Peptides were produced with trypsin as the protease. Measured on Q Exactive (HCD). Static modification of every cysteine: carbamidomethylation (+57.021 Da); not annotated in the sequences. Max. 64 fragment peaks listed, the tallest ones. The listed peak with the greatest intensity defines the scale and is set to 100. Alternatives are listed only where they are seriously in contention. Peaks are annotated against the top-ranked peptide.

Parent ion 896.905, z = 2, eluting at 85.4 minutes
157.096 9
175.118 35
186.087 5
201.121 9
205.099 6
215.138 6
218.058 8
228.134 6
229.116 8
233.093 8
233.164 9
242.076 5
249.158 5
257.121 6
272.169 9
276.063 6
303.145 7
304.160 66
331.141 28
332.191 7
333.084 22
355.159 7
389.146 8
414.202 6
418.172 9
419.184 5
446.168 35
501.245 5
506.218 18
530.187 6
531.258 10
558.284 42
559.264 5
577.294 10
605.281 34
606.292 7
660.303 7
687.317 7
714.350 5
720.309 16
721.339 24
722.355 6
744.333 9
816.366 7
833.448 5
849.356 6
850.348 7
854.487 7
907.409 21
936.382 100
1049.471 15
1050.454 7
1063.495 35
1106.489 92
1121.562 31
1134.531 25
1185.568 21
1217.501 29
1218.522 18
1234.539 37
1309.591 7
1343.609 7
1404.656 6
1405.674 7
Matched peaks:
ion	m/z
y1	175.118
int. QG	186.087
a2	201.121
int. CG	218.058
b2	229.116
int. DC	276.063
y2	304.160
int. CGL	331.141
int. DCG	333.084
b3	389.146
a4	418.172
y3	419.184
b4	446.168
y4	506.218
y5	605.281
b6	687.317
y6	720.309
b7	744.333
y7	849.356
y8	936.382
y9	1049.471
y10	1106.489
y11-NH3	1217.501
y11	1234.539
y13	1404.656
Plausible peptides:
1) IDCGLQGISEDVSDER (prob. 99%)
Modified residues: only the fixed ones
Elemental formula: C71H117N21O31S
Theoretical neutral mass: 1791.7945 Da
Cleavages seen: 14 of 15
Precursor neutral mass: 1791.795 Da
Order taken from the database: I1-D2